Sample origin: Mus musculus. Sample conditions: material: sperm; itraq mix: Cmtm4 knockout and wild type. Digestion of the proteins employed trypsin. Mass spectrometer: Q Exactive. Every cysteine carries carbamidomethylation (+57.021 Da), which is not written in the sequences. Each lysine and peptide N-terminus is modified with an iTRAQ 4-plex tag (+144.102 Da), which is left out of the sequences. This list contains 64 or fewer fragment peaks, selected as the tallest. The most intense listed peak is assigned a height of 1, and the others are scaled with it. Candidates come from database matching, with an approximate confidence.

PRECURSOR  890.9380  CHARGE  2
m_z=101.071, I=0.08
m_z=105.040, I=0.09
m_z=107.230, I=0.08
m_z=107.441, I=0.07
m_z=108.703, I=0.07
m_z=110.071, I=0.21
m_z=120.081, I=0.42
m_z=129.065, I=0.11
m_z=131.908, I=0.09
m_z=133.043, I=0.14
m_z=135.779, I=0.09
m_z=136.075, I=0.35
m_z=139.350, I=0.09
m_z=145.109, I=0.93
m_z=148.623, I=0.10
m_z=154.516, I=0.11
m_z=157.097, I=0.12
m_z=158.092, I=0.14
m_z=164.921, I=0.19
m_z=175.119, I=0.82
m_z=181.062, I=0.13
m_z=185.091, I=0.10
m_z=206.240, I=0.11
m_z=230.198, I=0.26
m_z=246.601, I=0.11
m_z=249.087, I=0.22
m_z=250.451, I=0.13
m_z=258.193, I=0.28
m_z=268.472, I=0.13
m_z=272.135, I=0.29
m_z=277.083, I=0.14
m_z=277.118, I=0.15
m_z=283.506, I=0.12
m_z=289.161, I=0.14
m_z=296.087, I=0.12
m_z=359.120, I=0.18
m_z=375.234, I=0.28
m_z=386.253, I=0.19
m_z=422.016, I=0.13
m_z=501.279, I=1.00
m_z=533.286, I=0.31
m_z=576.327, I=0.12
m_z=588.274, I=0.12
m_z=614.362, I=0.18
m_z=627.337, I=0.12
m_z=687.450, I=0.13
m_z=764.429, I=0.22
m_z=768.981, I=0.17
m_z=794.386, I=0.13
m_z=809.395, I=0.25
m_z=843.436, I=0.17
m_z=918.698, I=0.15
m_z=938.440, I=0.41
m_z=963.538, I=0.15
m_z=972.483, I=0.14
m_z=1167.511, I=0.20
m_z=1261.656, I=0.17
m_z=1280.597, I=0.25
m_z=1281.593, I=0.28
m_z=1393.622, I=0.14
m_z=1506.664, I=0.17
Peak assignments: 175.119 is y1, 289.161 is y2, 533.286 is y4, 809.395 is y6, 938.440 is y7, 1167.511 is y9, 1280.597 is y10, 258.193 is b1, 386.253 is b2, 501.279 is b3, 614.362 is b4, 843.436 is b6, 972.483 is b7, 158.092 is y1-NH3, 272.135 is y2-NH3, 1506.664 is y12-NH3, 230.198 is a1, 277.118 is int EF, 359.120 is int NDE, 101.071 is imm Q, 120.081 is imm F, 145.109 is whole tag, 1281.593 is y10 iso1
Proposed peptide: LQDLNDEFELMNR
How sure: 99%
Runners-up: none close
Mods: only the fixed ones
Theoretical neutral mass: 1779.8583 Da
Mass error: +1.7 ppm
Explained intensity: 58%
Bonds covered: 9 of 12
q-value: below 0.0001
Observed mass: 1779.861 Da
Stretches of unproven order: N5-D6, F8-E9, L10-M11